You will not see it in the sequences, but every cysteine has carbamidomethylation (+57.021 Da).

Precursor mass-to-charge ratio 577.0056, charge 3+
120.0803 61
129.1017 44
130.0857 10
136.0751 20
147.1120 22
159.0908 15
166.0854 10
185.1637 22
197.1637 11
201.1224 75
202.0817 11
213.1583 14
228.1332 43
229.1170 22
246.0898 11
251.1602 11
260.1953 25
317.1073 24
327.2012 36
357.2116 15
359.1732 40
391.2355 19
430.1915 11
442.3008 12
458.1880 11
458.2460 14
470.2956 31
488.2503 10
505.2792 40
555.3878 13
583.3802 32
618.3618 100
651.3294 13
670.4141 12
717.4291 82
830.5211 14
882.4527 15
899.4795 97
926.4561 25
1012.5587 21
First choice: KLDILSNDLVINMLK (prob. 0.90)
Modifications: none
Formula: C77H137N19O23S
Theoretical neutral mass: 1727.9855 Da
Matched intensity: 83%
Bond coverage: 11 of 14
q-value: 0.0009
Measured neutral mass: 1727.995 Da
Residues whose order the peaks leave open: K1-D3, N7-D8
Annotation: y1-H2O at 129.1017, y1-NH3 at 130.0857, y1 at 147.1120, internal-LV-CO at 185.1637, internal-LS at 201.1224, internal-SN at 202.0817, internal-LV at 213.1583, internal-IN at 228.1332, internal-LD at 229.1170, internal-NM at 246.0898, y2 at 260.1953, internal-SND at 317.1073, internal-VIN at 327.2012, b3 at 357.2116, internal-INM at 359.1732, y3 at 391.2355, internal-LSND at 430.1915, a4 at 442.3008, b4 at 470.2956, y4-NH3 at 488.2503, y4 at 505.2792, a5 at 555.3878, b5 at 583.3802, y5 at 618.3618, b6 at 670.4141, y6 at 717.4291, y7 at 830.5211, b8-NH3 at 882.4527, b8 at 899.4795, b9 at 1012.5587

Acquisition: Sample conditions: material: liver. Digested with trypsin. The experiment used HCD for fragmentation.